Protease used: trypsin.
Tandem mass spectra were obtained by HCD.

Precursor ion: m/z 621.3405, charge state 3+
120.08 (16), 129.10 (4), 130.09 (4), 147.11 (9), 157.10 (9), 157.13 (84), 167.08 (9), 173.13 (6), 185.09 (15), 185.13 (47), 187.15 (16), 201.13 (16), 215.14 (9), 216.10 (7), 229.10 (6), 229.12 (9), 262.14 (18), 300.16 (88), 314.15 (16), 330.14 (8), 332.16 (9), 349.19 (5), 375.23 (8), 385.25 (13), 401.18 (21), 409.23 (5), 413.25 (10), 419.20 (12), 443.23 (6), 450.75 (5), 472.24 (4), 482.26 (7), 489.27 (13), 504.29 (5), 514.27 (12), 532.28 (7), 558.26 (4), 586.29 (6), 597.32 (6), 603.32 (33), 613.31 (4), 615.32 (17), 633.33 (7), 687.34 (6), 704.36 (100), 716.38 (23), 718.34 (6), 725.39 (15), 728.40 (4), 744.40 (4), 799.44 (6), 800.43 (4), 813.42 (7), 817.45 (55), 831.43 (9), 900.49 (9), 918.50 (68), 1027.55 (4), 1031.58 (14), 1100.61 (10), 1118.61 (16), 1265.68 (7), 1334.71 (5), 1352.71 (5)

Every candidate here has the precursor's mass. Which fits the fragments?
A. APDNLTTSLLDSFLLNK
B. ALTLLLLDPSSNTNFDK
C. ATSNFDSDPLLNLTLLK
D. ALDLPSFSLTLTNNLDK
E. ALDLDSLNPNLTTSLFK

Answer: D
Ion matches (b and y): 1 for A, 3 for B, 2 for C, 19 for D and 6 for E.

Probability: 0.99
Assignments:
ion	m/z
F immonium	120.08
y1-H2O+	129.10
y1-NH3+	130.09
y1+	147.11
internal PS-CO	157.10
a2+	157.13
internal PS-H2O	167.08
internal SL-CO	173.13
internal PS	185.09
b2+	185.13
internal LT-CO	187.15
internal SL	201.13
internal LT	215.14
internal TN	216.10
internal NN	229.10
internal LD	229.12
y2+	262.14
b3+	300.16
internal PSF-H2O	314.15
internal TNN	330.14
internal PSF	332.16
y3+	375.23
a4+	385.25
y7++	409.23
b4+	413.25
internal PSFS	419.20
internal LTNN	443.23
y8-H2O++	450.75
y4-NH3+	472.24
y4+	489.27
internal PSFSL	532.28
y5-NH3+	586.29
y5+	603.32
internal PSFSLT	633.33
y6-NH3+	687.34
y6+	704.36
y13-H2O++	716.38
y13++	725.39
b7+	744.40
y7-H2O+	799.44
b8-H2O+	813.42
y7+	817.45
b8+	831.43
y8-H2O+	900.49
y8+	918.50
b10-H2O+	1027.55
y9+	1031.58
y10-H2O+	1100.61
y10+	1118.61
y11+	1265.68
y12-H2O+	1334.71
y12+	1352.71